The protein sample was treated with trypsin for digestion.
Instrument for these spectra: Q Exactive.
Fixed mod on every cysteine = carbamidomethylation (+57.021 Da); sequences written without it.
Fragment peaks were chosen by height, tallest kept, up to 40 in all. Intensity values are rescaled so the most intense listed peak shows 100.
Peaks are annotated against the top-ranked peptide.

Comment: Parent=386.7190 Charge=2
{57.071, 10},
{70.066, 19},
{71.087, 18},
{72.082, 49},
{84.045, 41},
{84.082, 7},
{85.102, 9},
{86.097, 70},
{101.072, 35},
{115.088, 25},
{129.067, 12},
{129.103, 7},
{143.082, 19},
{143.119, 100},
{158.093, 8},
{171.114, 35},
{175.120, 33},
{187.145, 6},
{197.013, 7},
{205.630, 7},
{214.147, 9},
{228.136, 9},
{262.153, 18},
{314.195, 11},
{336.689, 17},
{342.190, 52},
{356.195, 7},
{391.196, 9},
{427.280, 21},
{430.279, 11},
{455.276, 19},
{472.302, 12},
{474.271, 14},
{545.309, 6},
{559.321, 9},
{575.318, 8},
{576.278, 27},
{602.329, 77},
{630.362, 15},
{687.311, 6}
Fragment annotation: 175.12 [y1 +R] | 474.27 [y4 +AVE] | 545.31 [y5 +A] | 602.33 [y6 +G] | 171.11 [b2 +AV] | 228.14 [b3 +G] | 158.09 [y1-NH3] | 143.12 [a2] | 101.07 [internal GA-CO] | 115.09 [internal AA-CO] | 129.07 [internal GA] | 143.08 [internal AA] | 72.08 [imm(V)] | 84.05 [imm(E-H2O)]
Assignment: AVGAAVER
Posterior probability: 0.98
Not ruled out: none found
PTMs: none | Molecular formula: C32H57N11O11 | Mass error: -0.6 ppm | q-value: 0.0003
Likely also present: RGQIQGQESR (3+, m/z 386.87): 262.15 [y2] | 342.19 [b3] | 391.20 [y3] | 455.28 [b4] | 576.28 [y5]